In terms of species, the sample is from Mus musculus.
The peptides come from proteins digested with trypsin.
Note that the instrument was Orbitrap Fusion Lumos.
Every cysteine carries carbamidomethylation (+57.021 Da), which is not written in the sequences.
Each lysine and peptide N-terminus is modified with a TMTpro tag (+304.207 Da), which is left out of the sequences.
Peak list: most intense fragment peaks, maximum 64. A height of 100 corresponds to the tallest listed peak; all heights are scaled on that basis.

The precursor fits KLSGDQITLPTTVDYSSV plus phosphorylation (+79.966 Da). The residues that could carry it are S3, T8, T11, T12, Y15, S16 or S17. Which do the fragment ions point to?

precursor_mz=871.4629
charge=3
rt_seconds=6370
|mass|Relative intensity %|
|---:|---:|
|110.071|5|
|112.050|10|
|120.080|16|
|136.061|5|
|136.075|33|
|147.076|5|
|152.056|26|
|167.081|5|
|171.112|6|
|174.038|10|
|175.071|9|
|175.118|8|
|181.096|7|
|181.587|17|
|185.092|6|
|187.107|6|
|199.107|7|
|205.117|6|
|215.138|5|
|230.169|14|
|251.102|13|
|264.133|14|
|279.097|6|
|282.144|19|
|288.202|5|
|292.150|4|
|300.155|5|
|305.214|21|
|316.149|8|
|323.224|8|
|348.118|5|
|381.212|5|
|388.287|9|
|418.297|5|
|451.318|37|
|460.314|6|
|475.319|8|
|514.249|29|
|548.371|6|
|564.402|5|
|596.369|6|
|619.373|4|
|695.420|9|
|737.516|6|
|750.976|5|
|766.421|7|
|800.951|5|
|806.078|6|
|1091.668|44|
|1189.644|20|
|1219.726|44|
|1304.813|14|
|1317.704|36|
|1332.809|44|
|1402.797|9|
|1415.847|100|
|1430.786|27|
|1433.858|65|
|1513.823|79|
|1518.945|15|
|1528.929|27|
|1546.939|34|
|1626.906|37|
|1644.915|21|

When tested against b5 at 1189.644, b6 at 1317.704 and b7 at 1430.786, the placement at S3 holds and the placement at T8 does not. There is a fit between b6 at 1317.704, b7 at 1430.786 and b9 at 1644.915 and S3, and none between b6 at 1317.704, b7 at 1430.786 and b9 at 1644.915 and T11. A modification at S3 accounts for b6 at 1317.704, b7 at 1430.786 and b9 at 1644.915, whereas one at T12 does not. Site assignment: S3 (KLS[Phospho]GDQITLPTTVDYSSV).

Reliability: 0.99
Interpreted peaks:
| m/z | ion |
|---|---|
| 1513.823 | b8-H2O |
| 1433.858 | b8-H3PO4 |
| 1332.809 | b7-H3PO4 |
| 1219.726 | b6-H3PO4 |
| 1091.668 | b5-H3PO4 |
| 1626.906 | b9-H2O |
| 1317.704 | b6 |
| 1546.939 | b9-H3PO4 |
| 136.075 | imm(Y) |
| 514.249 | int(PTTVD) |
| 1430.786 | b7 |
| 305.214 | cleaved tag |
| 1644.915 | b9 |
| 1189.644 | b5 |
| 282.144 | int(PTT-H2O) |
| 251.102 | int(YS) |
| 1402.797 | a7 |
| 175.071 | int(SS) |
| 316.149 | int(TVD) |
| 766.421 | b8++ |
| 181.096 | int(PT-H2O) |
| 199.107 | int(PT) |
| 279.097 | int(DY) |
| 187.107 | y2-H2O |
| 205.117 | y2 |
| 460.314 | b3-H3PO4++ |
| 171.112 | int(PT-CO) |
| 737.516 | b1 |
| 300.155 | int(PTT) |
| 147.076 | int(SS-CO) |
| 215.138 | int(IT) |
| 292.150 | y3 |